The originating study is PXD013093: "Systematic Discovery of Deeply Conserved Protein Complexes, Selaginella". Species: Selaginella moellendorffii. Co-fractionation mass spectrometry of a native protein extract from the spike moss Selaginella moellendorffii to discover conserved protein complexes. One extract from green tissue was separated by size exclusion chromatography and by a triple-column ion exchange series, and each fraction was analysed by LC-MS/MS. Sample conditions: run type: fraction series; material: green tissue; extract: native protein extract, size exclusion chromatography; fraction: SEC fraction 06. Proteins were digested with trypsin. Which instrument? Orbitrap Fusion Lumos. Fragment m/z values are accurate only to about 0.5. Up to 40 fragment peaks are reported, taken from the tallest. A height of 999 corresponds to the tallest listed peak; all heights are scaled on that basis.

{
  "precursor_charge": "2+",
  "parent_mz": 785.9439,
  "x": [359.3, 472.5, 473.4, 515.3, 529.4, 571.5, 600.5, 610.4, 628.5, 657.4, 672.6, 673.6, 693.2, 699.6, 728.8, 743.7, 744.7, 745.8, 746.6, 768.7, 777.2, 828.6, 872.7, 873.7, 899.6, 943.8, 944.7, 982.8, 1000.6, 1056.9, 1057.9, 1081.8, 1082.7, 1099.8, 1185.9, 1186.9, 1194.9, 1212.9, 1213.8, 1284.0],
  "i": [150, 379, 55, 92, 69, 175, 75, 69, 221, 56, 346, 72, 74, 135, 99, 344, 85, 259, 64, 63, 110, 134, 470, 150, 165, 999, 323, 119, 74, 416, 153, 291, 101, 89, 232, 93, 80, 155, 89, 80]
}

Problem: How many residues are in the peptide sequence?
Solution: Number of residues: 15.

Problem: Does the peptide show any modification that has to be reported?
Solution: No, nothing to report.

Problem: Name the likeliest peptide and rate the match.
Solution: VSAQEIAEATVLALR
Conf.: secure

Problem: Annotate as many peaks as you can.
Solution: 359.3 is y3, 472.5 is y4, 473.4 is y4 M+1, 515.3 is b5, 571.5 is y5, 600.5 is a6, 610.4 is b6-H2O, 628.5 is b6, 657.4 is y12++, 672.6 is y6, 673.6 is y6 M+1, 693.2 is y13++, 699.6 is b7, 743.7 is y7, 744.7 is y7 M+1, 777.2 is parent-H2O++, 828.6 is b8, 872.7 is y8, 873.7 is y8 M+1, 899.6 is b9, 943.8 is y9, 944.7 is y9 M+1, 982.8 is b10-H2O, 1000.6 is b10, 1056.9 is y10, 1057.9 is y10 M+1, 1081.8 is b11-H2O, 1099.8 is b11, 1185.9 is y11, 1186.9 is y11 M+1, 1194.9 is b12-H2O, 1212.9 is b12, 1213.8 is b12 M+1, 1284.0 is b13

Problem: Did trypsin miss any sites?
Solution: Zero missed sites.